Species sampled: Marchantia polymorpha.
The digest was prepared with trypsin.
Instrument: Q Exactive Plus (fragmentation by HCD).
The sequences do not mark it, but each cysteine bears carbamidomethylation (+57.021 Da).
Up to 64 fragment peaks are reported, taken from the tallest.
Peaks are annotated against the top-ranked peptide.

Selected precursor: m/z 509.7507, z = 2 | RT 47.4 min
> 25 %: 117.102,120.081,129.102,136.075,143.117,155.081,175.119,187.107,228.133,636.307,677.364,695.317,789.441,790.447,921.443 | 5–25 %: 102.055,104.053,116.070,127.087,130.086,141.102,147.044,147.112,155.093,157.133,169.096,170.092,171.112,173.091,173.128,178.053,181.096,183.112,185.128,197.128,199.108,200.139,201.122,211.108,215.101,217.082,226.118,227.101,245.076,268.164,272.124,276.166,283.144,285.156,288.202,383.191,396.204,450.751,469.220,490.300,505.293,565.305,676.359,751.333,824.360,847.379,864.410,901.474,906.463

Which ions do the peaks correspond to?
* 175.119 = y1
* 636.307 = y5
* 751.333 = y6
* 864.410 = y7
* 921.443 = y8
* 155.081 = b2
* 268.164 = b3
* 383.191 = b4
* 127.087 = a2
* 102.055 = imm(E)
* 120.081 = imm(F)

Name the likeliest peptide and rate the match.
PGLDFQGER (secure, 98%)

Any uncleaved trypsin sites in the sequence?
None.